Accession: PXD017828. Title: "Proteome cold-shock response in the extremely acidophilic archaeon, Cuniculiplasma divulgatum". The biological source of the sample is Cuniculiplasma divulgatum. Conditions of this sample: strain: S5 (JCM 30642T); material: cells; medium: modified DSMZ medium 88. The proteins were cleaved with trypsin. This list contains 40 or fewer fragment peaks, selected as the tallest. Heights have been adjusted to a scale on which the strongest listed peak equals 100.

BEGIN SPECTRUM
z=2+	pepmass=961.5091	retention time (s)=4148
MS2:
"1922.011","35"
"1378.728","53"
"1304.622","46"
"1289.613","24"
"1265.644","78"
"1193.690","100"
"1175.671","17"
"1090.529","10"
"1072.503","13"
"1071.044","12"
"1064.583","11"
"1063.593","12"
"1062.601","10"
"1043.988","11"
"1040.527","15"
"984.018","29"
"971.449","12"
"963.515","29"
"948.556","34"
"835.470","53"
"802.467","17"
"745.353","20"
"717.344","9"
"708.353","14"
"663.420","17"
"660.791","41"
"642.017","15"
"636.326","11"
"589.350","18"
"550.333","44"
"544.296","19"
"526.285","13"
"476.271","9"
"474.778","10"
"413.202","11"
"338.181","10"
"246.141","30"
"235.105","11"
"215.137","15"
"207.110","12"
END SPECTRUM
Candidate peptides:
1. LESTIIGADGYNVIESLK (90%)
Modified residues: none | Chemical formula: C85H140N20O30 | Precursor error: -0.4 ppm | Explained intensity: 28% | Bonds covered: 5 of 17 | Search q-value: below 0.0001 | Protein's organism: Cuniculiplasma divulgatum | Observed mass: 1921.004 Da | Residues the ladder does not order: L1-I5, G7-Y11, N12-V13, E15-K18
Matched peaks:
| m/z | ion |
|---|---|
| 476.271 | y(4) |
| 589.350 | y(5) |
| 802.467 | y(7) |
| 1265.644 | y(12) |
| 1378.728 | y(13) |
| 544.296 | b(5) |
| 413.202 | b(4)-H2O |
| 526.285 | b(5)-H2O |
| 215.137 | a(2) |
| 1922.011 | parent |